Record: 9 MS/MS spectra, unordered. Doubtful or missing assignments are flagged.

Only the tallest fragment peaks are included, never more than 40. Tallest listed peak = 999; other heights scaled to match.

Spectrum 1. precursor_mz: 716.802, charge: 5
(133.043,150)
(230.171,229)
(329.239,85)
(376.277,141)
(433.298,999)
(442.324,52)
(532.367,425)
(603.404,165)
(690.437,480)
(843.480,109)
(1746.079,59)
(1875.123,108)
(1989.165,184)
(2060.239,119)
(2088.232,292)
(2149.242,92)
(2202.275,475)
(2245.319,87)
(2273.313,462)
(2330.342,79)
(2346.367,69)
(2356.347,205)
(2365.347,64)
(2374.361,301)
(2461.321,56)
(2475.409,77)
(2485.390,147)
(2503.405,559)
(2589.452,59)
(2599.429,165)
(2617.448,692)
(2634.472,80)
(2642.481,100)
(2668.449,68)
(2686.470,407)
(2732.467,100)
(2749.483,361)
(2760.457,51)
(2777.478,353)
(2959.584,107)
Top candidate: (tmt)-VIQSADSK(tmt)TK(tmt)ENVNATENC(cam)ISAVGK(tmt) 99%
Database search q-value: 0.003
Protein's organism: Homo sapiens
Observed mass: 3578.974 Da
Residues whose order the peaks leave open: Q3-D6, S7-K10
Identified fragments: y1+ at 376.277 | y2+ at 433.298 | y3+ at 532.367 | y4+ at 603.404 | y5+ at 690.437 | b1+ at 329.239 | b2+ at 442.324 | b6+ at 843.480 | b10+ at 1746.079 | b11+ at 1875.123 | b12+ at 1989.165 | b13+ at 2088.232 | b14+ at 2202.275 | b15+ at 2273.313 | b16+ at 2374.361 | b17+ at 2503.405 | b18+ at 2617.448 | b19+ at 2777.478 | b16-H2O+ at 2356.347 | b17-H2O+ at 2485.390 | b18-H2O+ at 2599.429 | b19-NH3+ at 2760.457 | b21-H2O+ at 2959.584 | a13+ at 2060.239 | a15+ at 2245.319 | a16+ at 2346.367 | a17+ at 2475.409 | a18+ at 2589.452 | a19+ at 2749.483 | Imm-C(cam) at 133.043 | whole tag at 230.171

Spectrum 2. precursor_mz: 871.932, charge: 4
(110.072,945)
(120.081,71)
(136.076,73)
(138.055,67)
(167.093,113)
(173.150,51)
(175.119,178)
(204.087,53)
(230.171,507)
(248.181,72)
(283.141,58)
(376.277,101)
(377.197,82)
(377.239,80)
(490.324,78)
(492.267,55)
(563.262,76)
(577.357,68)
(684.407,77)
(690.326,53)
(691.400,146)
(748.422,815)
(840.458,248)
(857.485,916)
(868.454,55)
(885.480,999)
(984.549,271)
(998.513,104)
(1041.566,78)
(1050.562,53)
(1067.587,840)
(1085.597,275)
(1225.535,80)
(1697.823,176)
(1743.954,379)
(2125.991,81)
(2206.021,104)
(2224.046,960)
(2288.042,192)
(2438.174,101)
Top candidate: (tmt)-FLSNGHVTIPGQQDK(tmt)DM(ox)FQETMEAMR 50% / (tmt)-FLSNGHVTIPGQQDK(tmt)DMFQETM(ox)EAMR 35%
Protein's organism: Homo sapiens
Observed mass: 3483.699 Da
Identified fragments (first sequence): y1+ at 175.119 | y3+ at 377.197 | b1+ at 377.239 | b2+ at 490.324 | b3+ at 577.357 | b4+ at 691.400 | b5+ at 748.422 | b6+ at 885.480 | b7+ at 984.549 | b8+ at 1085.597 | y10-CH4SO+ at 1225.535 | y12-CH4SO+ at 1697.823 | y16-CH4SO+ at 2125.991 | b6-NH3+ at 868.454 | b8-H2O+ at 1067.587 | a6+ at 857.485 | PGQ internal at 283.141 | Imm-H at 110.072 | Imm-F at 120.081 | whole tag at 230.171

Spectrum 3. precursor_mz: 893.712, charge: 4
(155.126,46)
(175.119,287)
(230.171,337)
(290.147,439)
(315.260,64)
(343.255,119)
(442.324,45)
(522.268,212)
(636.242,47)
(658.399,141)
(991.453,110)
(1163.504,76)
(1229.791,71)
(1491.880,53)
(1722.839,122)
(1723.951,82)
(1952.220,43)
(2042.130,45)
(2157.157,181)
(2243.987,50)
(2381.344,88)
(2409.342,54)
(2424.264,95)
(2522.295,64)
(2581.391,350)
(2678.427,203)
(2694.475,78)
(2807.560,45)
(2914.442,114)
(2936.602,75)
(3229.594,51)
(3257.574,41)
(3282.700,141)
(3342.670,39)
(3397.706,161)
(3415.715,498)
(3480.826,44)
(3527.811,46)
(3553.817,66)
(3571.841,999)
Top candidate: (tmt)-LVTDLTK(tmt)VHK(tmt)EC(cam)C(cam)HGDLLEC(cam)ADDR 99%
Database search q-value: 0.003
Protein's organism: Bos taurus
Observed mass: 3570.819 Da
Residues whose order the peaks leave open: T3-D4, L5-K7, H9-E11, C12-H14, G15-D16, C20-D22
Identified fragments: y1+ at 175.119 | y2+ at 290.147 | y5+ at 636.242 | y8+ at 991.453 | y10+ at 1163.504 | y16+ at 2243.987 | y20+ at 2914.442 | y23+ at 3229.594 | b1+ at 343.255 | b2+ at 442.324 | b4+ at 658.399 | b7+ at 1229.791 | b11+ at 1952.220 | b14+ at 2409.342 | b16+ at 2581.391 | b17+ at 2694.475 | b18+ at 2807.560 | b19+ at 2936.602 | b22+ at 3282.700 | b23+ at 3397.706 | a1+ at 315.260 | a14+ at 2381.344 | prec+ at 3571.841 | whole tag at 230.171

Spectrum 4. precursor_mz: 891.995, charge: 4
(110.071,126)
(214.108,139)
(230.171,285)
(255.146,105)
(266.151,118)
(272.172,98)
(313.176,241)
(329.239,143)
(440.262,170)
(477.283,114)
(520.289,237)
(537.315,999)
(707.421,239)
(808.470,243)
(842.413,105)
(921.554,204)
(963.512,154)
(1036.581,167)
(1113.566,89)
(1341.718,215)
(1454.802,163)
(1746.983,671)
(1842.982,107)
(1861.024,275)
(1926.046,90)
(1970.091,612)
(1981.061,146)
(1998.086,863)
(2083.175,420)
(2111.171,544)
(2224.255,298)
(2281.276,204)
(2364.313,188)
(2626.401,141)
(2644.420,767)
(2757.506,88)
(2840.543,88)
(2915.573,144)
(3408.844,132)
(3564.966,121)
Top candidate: (tmt)-VYEGERPLTK(tmt)DNHLLGTFDLTGIPPAPR 99%
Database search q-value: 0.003
Protein's organism: Homo sapiens
Observed mass: 3563.951 Da
Residues whose order the peaks leave open: Y2-R6, P7-D11, T17-F18, P25-A26, P27-R28
Identified fragments: y2+ at 272.172 | y4+ at 440.262 | y5+ at 537.315 | y7+ at 707.421 | y8+ at 808.470 | y9+ at 921.554 | y10+ at 1036.581 | y13+ at 1341.718 | y14+ at 1454.802 | b1+ at 329.239 | b6+ at 963.512 | b11+ at 1746.983 | b12+ at 1861.024 | b13+ at 1998.086 | b14+ at 2111.171 | b15+ at 2224.255 | b16+ at 2281.276 | b19+ at 2644.420 | b20+ at 2757.506 | b22+ at 2915.573 | y2-NH3+ at 255.146 | y5-NH3+ at 520.289 | b13-NH3+ at 1981.061 | b17-H2O+ at 2364.313 | b19-H2O+ at 2626.401 | b21-H2O+ at 2840.543 | a13+ at 1970.091 | a14+ at 2083.175 | prec+ at 3564.966 | PPA internal at 266.151 | Imm-H at 110.071 | whole tag at 230.171

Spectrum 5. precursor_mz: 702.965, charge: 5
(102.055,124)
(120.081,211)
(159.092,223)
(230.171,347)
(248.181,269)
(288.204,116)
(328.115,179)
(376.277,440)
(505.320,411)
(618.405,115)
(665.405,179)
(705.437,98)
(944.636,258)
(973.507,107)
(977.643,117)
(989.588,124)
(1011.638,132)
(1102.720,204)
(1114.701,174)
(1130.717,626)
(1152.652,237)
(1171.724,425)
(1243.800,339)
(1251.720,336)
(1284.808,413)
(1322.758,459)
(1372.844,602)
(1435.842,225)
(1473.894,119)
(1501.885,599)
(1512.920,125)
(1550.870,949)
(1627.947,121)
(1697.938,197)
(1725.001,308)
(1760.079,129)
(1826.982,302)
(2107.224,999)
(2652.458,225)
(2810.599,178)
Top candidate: (tmt)-EK(tmt)LC(cam)YVALDFEQEM(ox)ATAASSSSLEK(tmt) 99%
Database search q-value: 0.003
Observed mass: 3509.789 Da
Residues whose order the peaks leave open: E1-C4, Q12-S21
Identified fragments: y1+ at 376.277 | y2+ at 505.320 | y3+ at 618.405 | y4+ at 705.437 | b4+ at 989.588 | b5+ at 1152.652 | b6+ at 1251.720 | b7+ at 1322.758 | b8+ at 1435.842 | b9+ at 1550.870 | b10+ at 1697.938 | b11+ at 1826.982 | Imm-E at 102.055 | Imm-F at 120.081 | whole tag at 230.171

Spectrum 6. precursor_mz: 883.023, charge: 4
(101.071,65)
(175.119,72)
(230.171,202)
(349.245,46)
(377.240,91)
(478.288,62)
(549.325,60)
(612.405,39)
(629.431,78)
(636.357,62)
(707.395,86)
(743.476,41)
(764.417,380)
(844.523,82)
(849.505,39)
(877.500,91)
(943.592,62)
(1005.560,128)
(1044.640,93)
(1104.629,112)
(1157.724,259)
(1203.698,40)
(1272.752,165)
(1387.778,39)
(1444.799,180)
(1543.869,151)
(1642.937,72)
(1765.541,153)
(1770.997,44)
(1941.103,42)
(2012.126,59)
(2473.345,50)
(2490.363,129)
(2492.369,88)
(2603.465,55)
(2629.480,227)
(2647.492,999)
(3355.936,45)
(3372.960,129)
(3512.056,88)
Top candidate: (tmt)-AGK(tmt)PVIC(cam)ATQMLESMIK(tmt)K(tmt)PRPTR 60%
Observed mass: 3528.063 Da
Identified fragments: y1+ at 175.119 | b3-H2O++ at 349.245 | Imm-Q at 101.071 | whole tag at 230.171

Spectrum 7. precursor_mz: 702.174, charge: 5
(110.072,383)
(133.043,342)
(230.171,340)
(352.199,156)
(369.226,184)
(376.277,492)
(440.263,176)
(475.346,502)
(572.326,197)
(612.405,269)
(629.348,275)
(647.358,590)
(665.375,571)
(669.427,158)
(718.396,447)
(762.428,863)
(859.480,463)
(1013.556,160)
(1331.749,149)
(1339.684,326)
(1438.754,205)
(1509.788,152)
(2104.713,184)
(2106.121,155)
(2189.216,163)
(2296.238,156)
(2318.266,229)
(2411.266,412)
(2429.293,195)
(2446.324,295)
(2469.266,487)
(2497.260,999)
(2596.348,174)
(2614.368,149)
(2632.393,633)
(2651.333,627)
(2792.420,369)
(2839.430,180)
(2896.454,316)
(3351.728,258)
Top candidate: (tmt)-GEAAAERPGEAAVASSPSK(tmt)ANGQENGHVK(tmt) 90%
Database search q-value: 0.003
Protein's organism: Homo sapiens
Observed mass: 3505.834 Da
Residues whose order the peaks leave open: G1-A5, E6-A12, S15-A20, N21-N25
Identified fragments: y1+ at 376.277 | y2+ at 475.346 | y3+ at 612.405 | y4+ at 669.427 | b5+ at 629.348 | b12+ at 1339.684 | b13+ at 1438.754 | b14+ at 1509.788 | b20+ at 2296.238 | Imm-H at 110.072 | whole tag at 230.171

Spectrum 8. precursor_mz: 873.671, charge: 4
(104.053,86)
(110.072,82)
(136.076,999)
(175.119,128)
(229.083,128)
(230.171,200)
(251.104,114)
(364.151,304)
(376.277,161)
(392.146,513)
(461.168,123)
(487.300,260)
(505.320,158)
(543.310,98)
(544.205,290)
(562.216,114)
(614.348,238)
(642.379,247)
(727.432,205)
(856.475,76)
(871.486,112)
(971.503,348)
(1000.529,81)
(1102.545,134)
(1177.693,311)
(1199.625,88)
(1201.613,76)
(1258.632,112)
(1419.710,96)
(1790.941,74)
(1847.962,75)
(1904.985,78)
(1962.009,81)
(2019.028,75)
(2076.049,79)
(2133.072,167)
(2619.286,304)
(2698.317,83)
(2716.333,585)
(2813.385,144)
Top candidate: (ac)-ADYSTVPPPSSGSAGGGGGGGGGGGVNDAFK(tmt)DALQR 90%
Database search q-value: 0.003
Protein's organism: Homo sapiens
Observed mass: 3490.655 Da
Residues whose order the peaks leave open: A1-D2, S4-V6, P9-A14, G21-D28, A29-D32, A33-Q35
Identified fragments: y1+ at 175.119 | y4+ at 487.300 | y8+ at 1177.693 | y16+ at 1790.941 | y17+ at 1847.962 | y18+ at 1904.985 | y19+ at 1962.009 | y20+ at 2019.028 | y21+ at 2076.049 | y22+ at 2133.072 | y28+ at 2619.286 | y29+ at 2716.333 | y30+ at 2813.385 | b2+ at 229.083 | b3+ at 392.146 | y29-H2O+ at 2698.317 | b4-H2O+ at 461.168 | b5-H2O+ at 562.216 | a3+ at 364.151 | YS internal at 251.104 | Imm-Y at 136.076 | whole tag at 230.171

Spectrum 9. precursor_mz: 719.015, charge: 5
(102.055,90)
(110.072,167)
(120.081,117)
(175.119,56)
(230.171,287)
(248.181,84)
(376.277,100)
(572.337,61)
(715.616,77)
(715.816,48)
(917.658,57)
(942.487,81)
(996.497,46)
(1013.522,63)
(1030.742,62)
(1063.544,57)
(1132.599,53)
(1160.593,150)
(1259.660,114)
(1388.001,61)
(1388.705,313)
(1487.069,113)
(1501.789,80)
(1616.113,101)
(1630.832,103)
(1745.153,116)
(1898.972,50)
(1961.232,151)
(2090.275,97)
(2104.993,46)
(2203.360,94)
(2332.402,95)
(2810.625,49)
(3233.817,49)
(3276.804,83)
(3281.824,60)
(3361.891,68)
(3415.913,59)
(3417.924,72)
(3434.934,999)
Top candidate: (tmt)-EGRPSGEAFVELESEEEVK(tmt)LALK(tmt)K(tmt) 99%
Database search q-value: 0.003
Protein's organism: Homo sapiens
Observed mass: 3590.039 Da
Residues whose order the peaks leave open: E1-R3, P4-E7, S14-E15, A21-K23
Identified fragments: y1+ at 376.277 | y4+ at 917.658 | y5+ at 1030.742 | y6+ at 1388.001 | y7+ at 1487.069 | y8+ at 1616.113 | y9+ at 1745.153 | y11+ at 1961.232 | y12+ at 2090.275 | y13+ at 2203.360 | y14+ at 2332.402 | b3+ at 572.337 | b7+ at 942.487 | b8+ at 1013.522 | b9+ at 1160.593 | b10+ at 1259.660 | b11+ at 1388.705 | b12+ at 1501.789 | b13+ at 1630.832 | b17+ at 2104.993 | b8-NH3+ at 996.497 | a9+ at 1132.599 | prec-NH3^5 at 715.616 | Imm-E at 102.055 | Imm-F at 120.081 | whole tag at 230.171 | prec-NH3^5 13C at 715.816

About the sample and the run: The sample comes from Homo sapiens. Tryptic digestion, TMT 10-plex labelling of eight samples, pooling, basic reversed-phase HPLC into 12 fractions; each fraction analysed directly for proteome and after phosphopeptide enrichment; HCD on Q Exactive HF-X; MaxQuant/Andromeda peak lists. The protein sample was treated with trypsin for digestion. Spectra from Q Exactive HF-X. Processing: isotope clusters collapsed and converted to charge 1; other peaks left as measured.